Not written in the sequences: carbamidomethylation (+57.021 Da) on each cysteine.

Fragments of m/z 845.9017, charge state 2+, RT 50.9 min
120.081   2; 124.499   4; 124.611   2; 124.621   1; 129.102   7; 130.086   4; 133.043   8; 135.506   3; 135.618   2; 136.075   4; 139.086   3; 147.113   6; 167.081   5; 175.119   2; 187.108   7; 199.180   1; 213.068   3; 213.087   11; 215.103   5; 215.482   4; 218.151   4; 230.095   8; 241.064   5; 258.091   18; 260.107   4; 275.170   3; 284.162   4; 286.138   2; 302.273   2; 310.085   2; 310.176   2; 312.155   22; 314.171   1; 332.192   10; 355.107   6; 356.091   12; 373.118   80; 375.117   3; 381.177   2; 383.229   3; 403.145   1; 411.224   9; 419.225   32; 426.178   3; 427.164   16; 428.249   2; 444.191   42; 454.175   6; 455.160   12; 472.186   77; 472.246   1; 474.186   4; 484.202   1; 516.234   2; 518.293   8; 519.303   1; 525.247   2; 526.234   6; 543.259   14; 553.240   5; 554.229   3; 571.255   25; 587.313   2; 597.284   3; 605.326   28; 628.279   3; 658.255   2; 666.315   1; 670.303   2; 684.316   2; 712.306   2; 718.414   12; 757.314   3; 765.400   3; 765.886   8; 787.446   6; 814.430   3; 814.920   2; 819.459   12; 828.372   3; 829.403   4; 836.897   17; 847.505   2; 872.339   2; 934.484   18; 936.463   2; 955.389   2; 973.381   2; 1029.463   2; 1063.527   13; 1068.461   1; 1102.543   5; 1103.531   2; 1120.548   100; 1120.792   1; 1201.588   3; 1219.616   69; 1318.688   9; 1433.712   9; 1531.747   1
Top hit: CPDVVGEDTISVSGGAK
Match probability: 99%
Mods: only the fixed ones
Precursor mass error: +0.5 ppm
Intensity explained: 81%
Backbone bonds with an ion: 16 of 16
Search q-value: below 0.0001
Protein match: Manganese stabilising protein (PsbO, D8LG03)
Residues: 100-116
Protein's organism: Ectocarpus siliculosus
Neutral mass: 1689.789 Da
Residues the ladder does not order: none
Ions assigned: [(129.10, "y1-H2O+"), (130.09, "y1-NH3+"), (133.04, "a1+"), (147.11, "y1+"), (187.11, "internal SV"), (213.09, "internal PD"), (215.10, "internal DV"), (218.15, "y2+"), (230.10, "a2+"), (258.09, "b2+"), (275.17, "y3+"), (286.14, "internal VGE"), (312.16, "internal PDV"), (314.17, "internal DVV"), (332.19, "y4+"), (355.11, "b3-H2O+"), (373.12, "b3+"), (403.15, "internal GEDT"), (411.22, "internal PDVV"), (419.23, "y5+"), (444.19, "a4+"), (454.18, "b4-H2O+"), (472.19, "b4+"), (518.29, "y6+"), (543.26, "a5+"), (553.24, "b5-H2O+"), (571.26, "b5+"), (587.31, "y7-H2O+"), (597.28, "internal PDVVGE"), (605.33, "y7+"), (628.28, "b6+"), (718.41, "y8+"), (757.31, "b7+"), (765.89, "y16++"), (819.46, "y9+"), (836.90, "prec-H2O++"), (872.34, "b8+"), (934.48, "y10+"), (955.39, "b9-H2O+"), (1063.53, "y11+"), (1068.46, "b10-H2O+"), (1102.54, "y12-H2O+"), (1103.53, "y12-NH3+"), (1120.55, "y12+"), (1219.62, "y13+"), (1318.69, "y14+"), (1433.71, "y15+")]

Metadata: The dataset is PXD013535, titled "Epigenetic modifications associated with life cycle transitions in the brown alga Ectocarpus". The sample was prepared from Ectocarpus siliculosus. Recorded for this sample: strain: Ec32; material: histones from isolated nuclei; extract: acid-extracted histones, SDS-PAGE gel band, protease digest. enzyme=trypsin. MS2 spectra: HCD, acquired on Q Exactive HF-X.